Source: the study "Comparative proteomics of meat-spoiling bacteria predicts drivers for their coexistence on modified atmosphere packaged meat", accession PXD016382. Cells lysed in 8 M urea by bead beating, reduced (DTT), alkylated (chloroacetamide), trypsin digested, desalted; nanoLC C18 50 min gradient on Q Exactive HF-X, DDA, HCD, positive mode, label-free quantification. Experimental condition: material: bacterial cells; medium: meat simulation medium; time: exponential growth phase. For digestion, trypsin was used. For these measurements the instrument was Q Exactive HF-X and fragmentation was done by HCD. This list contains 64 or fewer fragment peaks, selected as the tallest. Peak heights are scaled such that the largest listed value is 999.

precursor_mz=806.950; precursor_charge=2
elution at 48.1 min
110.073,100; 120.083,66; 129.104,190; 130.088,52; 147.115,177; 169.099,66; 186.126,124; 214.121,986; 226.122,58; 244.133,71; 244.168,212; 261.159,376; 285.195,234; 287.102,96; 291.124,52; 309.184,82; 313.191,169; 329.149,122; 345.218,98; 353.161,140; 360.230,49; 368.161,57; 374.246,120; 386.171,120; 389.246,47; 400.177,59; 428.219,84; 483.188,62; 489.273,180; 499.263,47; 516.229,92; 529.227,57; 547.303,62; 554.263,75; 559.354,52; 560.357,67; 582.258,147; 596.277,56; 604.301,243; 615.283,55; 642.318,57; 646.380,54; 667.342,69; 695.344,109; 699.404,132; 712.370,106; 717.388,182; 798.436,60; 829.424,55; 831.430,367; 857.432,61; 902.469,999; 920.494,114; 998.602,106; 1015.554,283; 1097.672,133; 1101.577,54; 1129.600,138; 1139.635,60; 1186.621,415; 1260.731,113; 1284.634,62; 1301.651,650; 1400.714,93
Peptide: NTHYVELIQGITPK
ID confidence: 99%
Also possible: -
PTMs: none
Molecular formula: C73H117N19O22
Species: Leuconostoc gasicomitatum
Annotation:
110.073: imm H
129.104: y1-H2O
130.088: y1-NH3
147.115: y1
244.168: y2
345.218: y3
353.161: b3
516.229: b4
699.404: y12++
798.436: prec-NH3++
857.432: b7
998.602: y9
1097.672: y10
1260.731: y11
Probable co-eluting peptide: GGVVDGNIANLDDINK (2+, m/z 807.42): b3 214.121, y2 261.159, b4 313.191, y3 374.246, b5 428.219, y4 489.273, y5 604.301, b8 712.370, y6 717.388, y7 831.430, y8 902.469, y9 1015.554, y10 1129.600, y11 1186.621, y12 1301.651, y13 1400.714